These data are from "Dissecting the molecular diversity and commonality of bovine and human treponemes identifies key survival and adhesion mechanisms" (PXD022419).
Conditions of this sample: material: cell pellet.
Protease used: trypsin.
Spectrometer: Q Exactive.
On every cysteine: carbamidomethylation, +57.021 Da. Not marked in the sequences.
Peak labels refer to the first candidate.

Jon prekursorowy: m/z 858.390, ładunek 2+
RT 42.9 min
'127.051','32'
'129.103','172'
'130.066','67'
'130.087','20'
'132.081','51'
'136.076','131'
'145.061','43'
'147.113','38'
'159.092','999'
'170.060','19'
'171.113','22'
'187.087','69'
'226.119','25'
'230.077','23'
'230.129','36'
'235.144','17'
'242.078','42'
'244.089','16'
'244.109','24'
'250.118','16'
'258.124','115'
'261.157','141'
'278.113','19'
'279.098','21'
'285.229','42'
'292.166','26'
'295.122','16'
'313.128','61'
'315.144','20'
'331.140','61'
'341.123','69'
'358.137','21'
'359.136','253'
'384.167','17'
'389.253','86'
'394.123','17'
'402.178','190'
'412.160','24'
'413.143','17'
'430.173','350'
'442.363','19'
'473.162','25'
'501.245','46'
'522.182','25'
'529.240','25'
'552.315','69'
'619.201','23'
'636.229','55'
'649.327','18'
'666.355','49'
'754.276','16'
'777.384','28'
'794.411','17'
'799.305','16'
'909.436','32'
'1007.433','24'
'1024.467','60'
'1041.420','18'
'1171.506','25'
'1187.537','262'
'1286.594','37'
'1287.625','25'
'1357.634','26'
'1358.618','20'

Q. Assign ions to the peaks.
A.
147.113	y1+ +K
261.157	y2+ +N
389.253	y3+ +K
552.315	y4+ +Y
666.355	y5+ +N
794.411	y6+ +Q
909.436	y7+ +D
1024.467	y8+ +D
1187.537	y9+ +Y
1286.594	y10+ +V
1357.634	y11+ +A
359.136	b3+ +N(+0.98)GW
430.173	b4+ +A
529.240	b5+ +V
129.103	y1-H2O+
130.087	y1-NH3+
649.327	y5-NH3+
777.384	y6-NH3+
1007.433	y8-NH3+
341.123	b3-H2O+
412.160	b4-H2O+
413.143	b4-NH3+
145.061	a2+
331.140	a3+
402.178	a4+
501.245	a5+
171.113	internal-AV
230.129	internal-WA-CO
244.109	internal-GW
250.118	internal-NY-CO
258.124	internal-WA
278.113	internal-NY
279.098	internal-YD
292.166	internal-YK
315.144	internal-GWA
358.137	internal-DQN
394.123	internal-YDD
473.162	internal-DDQN
522.182	internal-YDDQ
136.076	Imm-Y
159.092	Imm-W

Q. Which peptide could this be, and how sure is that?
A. N(+0.98)GWAVYDDQNYKNK
P(correct): 0.95